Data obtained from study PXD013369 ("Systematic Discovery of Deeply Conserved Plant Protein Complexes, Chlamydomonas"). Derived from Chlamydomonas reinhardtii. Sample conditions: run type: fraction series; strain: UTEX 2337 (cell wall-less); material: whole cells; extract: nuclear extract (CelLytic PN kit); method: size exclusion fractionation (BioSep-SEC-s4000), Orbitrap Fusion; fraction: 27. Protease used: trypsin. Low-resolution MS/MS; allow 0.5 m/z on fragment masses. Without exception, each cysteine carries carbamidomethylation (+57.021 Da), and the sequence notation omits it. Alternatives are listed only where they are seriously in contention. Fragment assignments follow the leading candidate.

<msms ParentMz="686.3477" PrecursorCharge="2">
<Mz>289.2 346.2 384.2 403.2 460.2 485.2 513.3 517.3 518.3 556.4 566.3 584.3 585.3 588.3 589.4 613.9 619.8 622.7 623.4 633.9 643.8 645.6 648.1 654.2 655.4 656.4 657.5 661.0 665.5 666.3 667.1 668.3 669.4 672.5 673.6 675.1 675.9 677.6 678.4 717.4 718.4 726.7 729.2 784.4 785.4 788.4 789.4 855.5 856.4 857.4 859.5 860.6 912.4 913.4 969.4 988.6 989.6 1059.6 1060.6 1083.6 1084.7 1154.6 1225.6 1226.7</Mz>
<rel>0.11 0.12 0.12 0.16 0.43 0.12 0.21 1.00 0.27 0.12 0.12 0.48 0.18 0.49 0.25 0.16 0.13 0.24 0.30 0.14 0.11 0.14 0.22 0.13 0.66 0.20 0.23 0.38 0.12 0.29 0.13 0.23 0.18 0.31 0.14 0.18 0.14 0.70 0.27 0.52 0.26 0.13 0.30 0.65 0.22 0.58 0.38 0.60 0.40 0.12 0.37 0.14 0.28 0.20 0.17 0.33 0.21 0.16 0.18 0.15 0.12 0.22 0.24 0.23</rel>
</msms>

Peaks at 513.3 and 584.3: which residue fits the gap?
The match is alanine (A): gap 71.0, residue mass 71.0.

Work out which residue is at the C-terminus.
That is lysine (K).

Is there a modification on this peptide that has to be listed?
No.

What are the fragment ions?
y3	289.2
y4	346.2
y5	403.2
y6	460.2
y7	517.3
y8	588.3
y9	717.4
y10	788.4
y11	859.5
y12	988.6
y13	1059.6
b5	384.2
b6	513.3
b7	584.3
b8	655.4
b9	784.4
b10	855.5
b11	912.4
b12	969.4
b14	1083.6
b15	1154.6
b16	1225.6
b7-H2O	566.3
a6	485.2
a7	556.4
parent-H2O(2+)	677.6
y7 isotope	518.3
b7 isotope	585.3
y8 isotope	589.4
b8 isotope	656.4
y9 isotope	718.4
b9 isotope	785.4
b10 isotope	856.4
y11 isotope	860.6
b11 isotope	913.4
y12 isotope	989.6
b14 isotope	1084.7
b16 isotope	1226.7

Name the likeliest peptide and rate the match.
AVAAAEAAEAGGGGAAK (almost certain)

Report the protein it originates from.
RRM domain-containing protein (CHLRE_12g546700v5, A0A2K3D6H8), residues 430 to 446.

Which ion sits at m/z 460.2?
m/z 460.2, ion y6, the last 6 residues (GGGAAK), charge 1+.

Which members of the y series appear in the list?
y3, y4, y5, y6, y7, y8, y9, y10, y11, y12 and y13.

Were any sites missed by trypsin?
It has none.